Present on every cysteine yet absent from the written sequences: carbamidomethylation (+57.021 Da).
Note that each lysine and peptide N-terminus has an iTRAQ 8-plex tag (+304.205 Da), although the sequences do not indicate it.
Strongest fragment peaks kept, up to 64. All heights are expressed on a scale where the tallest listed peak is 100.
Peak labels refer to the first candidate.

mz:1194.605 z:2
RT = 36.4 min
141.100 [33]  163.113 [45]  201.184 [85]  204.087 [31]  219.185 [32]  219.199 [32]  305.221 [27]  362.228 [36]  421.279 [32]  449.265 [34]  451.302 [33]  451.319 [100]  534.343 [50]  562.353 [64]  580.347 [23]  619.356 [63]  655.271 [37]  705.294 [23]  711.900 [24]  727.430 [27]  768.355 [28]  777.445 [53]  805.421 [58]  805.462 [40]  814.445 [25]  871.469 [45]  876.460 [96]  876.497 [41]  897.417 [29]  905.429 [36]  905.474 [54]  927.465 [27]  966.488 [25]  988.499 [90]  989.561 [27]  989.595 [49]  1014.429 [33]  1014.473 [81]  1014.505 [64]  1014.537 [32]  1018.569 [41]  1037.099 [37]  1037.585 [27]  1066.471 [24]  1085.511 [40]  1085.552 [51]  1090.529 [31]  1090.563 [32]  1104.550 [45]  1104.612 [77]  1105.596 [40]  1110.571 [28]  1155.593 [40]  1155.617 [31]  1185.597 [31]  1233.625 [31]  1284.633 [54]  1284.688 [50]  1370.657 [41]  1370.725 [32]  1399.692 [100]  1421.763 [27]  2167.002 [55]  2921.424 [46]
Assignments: {"b1": 362.228, "a2": 421.279, "b2": 449.265, "y1": 451.319, "b3": 562.353, "y3": 727.430, "b5": 805.462, "y5": 871.469, "b6": 876.497, "y13-NH3(2+)": 905.429, "b7": 989.561, "y6": 1018.569, "b8": 1104.612, "y7": 1155.617, "b9": 1233.625, "y8": 1284.633, "b10": 1370.725, "y9": 1399.692}
Top hit: GSLGWAIDEHFGSFEK
Estimated confidence: 99%
Other possibilities: none close
Theoretical neutral mass: 2387.2371 Da
Matched intensity: 31%
Backbone bonds with an ion: 12 of 15
Observed mass: 2387.195 Da
Order not shown by the fragments: G4-W5, G12-S13, F14-E15

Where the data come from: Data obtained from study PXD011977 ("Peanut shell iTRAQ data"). The origin of the sample is Arachis hypogaea. Proteins were digested with trypsin. The measurements were made on TripleTOF 5600.